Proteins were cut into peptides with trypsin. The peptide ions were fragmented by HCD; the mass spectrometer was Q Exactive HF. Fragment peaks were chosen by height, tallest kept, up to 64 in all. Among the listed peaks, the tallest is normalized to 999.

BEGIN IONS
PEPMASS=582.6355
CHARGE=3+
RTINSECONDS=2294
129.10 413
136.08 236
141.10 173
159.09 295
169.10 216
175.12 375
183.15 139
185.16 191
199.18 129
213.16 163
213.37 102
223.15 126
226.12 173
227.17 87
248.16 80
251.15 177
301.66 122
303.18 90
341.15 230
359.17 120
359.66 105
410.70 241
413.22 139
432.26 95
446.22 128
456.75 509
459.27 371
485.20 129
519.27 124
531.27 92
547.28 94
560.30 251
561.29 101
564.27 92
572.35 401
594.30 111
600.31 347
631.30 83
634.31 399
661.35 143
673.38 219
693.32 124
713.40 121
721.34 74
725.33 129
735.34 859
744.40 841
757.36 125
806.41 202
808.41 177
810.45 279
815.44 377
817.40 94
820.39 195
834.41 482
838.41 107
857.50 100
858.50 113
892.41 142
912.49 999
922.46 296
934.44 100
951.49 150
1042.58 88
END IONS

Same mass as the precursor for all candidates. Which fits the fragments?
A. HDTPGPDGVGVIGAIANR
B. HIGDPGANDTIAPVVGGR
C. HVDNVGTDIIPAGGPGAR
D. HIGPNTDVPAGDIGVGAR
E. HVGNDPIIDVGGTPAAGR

D (HIGPNTDVPAGDIGVGAR). Counting the matched b and y ions gives 1 for A, 2 for B, 2 for C, 12 for D and 2 for E.

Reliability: 0.99
Marked peaks:
- internal-PA-CO, 141.10
- internal-PA, 169.10
- y1, 175.12
- a2, 223.15
- internal-PAG, 226.12
- b2, 251.15
- b6-H2O²⁺, 301.66
- y3, 303.18
- internal-PAGD, 341.15
- b7-H2O²⁺, 359.17
- b7-NH3²⁺, 359.66
- y10²⁺, 456.75
- y5, 459.27
- b5, 519.27
- y6, 572.35
- b7, 735.34
- y8, 744.40
- a8, 806.41
- y9, 815.44
- b8, 834.41
- y10, 912.49